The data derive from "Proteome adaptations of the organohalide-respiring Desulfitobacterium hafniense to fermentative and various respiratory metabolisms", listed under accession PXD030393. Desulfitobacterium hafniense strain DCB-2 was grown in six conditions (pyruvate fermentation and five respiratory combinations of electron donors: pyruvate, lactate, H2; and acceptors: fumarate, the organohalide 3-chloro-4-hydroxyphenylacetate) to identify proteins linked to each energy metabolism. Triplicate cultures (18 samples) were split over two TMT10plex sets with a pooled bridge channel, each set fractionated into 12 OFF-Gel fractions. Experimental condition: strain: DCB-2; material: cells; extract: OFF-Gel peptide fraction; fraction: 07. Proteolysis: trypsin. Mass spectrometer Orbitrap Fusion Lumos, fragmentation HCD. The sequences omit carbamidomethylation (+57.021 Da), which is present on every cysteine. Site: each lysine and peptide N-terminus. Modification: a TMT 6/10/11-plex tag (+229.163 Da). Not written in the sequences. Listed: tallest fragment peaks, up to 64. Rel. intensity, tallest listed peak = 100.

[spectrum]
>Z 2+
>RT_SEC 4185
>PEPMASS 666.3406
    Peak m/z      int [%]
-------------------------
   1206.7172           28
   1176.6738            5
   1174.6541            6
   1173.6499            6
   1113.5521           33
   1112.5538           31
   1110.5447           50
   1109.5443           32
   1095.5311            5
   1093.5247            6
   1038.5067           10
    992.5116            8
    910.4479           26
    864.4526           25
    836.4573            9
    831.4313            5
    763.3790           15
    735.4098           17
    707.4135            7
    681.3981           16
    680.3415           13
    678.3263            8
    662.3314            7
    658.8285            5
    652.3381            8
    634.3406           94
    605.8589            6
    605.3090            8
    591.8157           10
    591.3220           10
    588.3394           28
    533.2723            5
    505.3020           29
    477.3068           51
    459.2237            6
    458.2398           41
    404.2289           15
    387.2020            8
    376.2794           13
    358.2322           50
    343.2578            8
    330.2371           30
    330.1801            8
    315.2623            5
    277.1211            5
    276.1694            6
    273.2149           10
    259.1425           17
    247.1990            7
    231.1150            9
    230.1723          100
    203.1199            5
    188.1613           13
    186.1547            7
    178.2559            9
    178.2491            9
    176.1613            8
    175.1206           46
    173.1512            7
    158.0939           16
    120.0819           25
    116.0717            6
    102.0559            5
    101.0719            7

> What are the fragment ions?
230.1723  cleaved tag
634.3406  p-CH4SO++
477.3068  a2
358.2322  b1
175.1206  y1
330.2371  a1
505.3020  b2
588.3394  b3-CH4SO
910.4479  b5-H2O
120.0819  Imm-F
864.4526  b5-CH4SO
259.1425  y2-NH3
735.4098  b4-CH4SO
158.0939  y1-NH3
763.3790  y6-CH4SO
404.2289  y3
680.3415  y5
1038.5067  b6-H2O
992.5116  b6-CH4SO
652.3381  b3
387.2020  y3-NH3
662.3314  y5-H2O
101.0719  Imm-Q
276.1694  y2
533.2723  y4
102.0559  Imm-E

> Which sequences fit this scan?
1. QFM(ox)FEQTR, secure

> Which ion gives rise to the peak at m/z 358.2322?
Peak m/z 358.2322 -> b1: the first residue (Q), charge 1+.

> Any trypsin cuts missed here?
It has none.

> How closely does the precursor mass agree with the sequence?
The calculated m/z is 666.3344, so the error is +9.3 ppm.

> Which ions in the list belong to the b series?
b1, b2 and b3.